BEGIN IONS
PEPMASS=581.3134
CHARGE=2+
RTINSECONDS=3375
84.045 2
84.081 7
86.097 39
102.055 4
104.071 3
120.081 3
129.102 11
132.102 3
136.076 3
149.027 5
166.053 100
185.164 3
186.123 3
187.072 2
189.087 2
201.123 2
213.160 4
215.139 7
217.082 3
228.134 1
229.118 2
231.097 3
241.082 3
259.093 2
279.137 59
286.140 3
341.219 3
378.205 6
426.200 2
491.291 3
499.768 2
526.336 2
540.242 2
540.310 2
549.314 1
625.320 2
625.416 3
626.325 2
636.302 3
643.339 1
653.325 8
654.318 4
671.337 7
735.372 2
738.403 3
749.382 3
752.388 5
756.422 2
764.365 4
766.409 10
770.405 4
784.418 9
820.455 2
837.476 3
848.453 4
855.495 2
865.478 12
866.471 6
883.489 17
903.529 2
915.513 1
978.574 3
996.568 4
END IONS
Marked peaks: y1 +M(ox) = 166.053 | y2 +I = 279.137 | y3 +V = 378.205 | y4 +I = 491.291 | y8 = 903.529 | b2 +EE = 259.093 | b6 = 671.337 | b7 +I = 784.418 | b8 +V = 883.489 | b9 +I = 996.568 | y2-CH4SO = 215.139 | b2-H2O = 241.082 | b4-H2O = 426.200 | b5-H2O = 540.242 | b6-H2O = 653.325 | b6-NH3 = 654.318 | b7-H2O = 766.409 | b8-H2O = 865.478 | b8-NH3 = 866.471 | b9-H2O = 978.574 | a1 = 102.055 | a2 = 231.097 | a6 = 643.339 | a7 = 756.422 | a8 = 855.495 | precursor-CH4SO^2 = 549.314 | int(IV-CO) = 185.164 | int(GK) = 186.123 | int(EG) = 187.072 | int(IV) = 213.160 | int(NI) = 228.134 | int(NII) = 341.219 | E-H2O immonium = 84.045 | K-NH3 immonium = 84.081 | L/I immonium = 86.097
Peptide: EEGKNIIVIM(ox)
Confidence in the match: 0.99
Chemical formula: C50H88N12O17S; Share of listed intensity explained: 80%; From protein: E3 ubiquitin-protein ligase UBR4 (UBR4, Q5T4S7); Residues: 2055-2064; Measured neutral mass: 1160.612 Da

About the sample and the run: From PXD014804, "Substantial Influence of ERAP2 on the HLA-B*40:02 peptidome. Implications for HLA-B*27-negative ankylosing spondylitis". The sample was sourced from Homo sapiens. The sample: strain: HMy2.C1R transfected with HLA-B*40:02; material: B lymphoblastoid cells; extract: HLA class I-bound peptides (W6/32 immunoaffinity, acid elution). Protease treatment was omitted before the peptides were measured. MS2 spectra: HCD, acquired on Q Exactive.